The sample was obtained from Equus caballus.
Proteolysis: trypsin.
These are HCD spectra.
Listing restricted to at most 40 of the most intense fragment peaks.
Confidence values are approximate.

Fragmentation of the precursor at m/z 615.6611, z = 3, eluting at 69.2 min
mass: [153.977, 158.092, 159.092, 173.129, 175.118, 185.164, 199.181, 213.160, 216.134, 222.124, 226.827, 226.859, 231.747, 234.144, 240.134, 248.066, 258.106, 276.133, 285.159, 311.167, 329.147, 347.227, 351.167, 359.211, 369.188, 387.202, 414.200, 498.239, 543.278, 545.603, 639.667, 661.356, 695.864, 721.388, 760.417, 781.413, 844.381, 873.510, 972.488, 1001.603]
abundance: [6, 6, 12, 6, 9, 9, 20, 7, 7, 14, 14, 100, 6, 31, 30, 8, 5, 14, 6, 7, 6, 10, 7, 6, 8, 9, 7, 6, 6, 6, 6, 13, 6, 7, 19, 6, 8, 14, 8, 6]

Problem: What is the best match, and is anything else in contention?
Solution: [Gln->pyro-Glu]-QKFQEAEKLVENALSK
Match probability: 99%

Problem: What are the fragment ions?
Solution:
- y2, 234.144
- y3, 347.227
- y6, 661.356
- y7, 760.417
- y8, 873.510
- y9, 1001.603
- b2, 240.134
- b3, 387.202
- b7, 844.381
- b8, 972.488
- b9²⁺, 543.278
- y2-H2O, 216.134
- y13-NH3²⁺, 721.388
- b2-H2O, 222.124
- b3-H2O, 369.188
- b4-NH3, 498.239
- a3, 359.211
- LV-CO internal, 185.164
- LV internal, 213.160
- QE internal, 258.106
- FQ internal, 276.133
- QEA internal, 329.147
- VENA internal, 414.200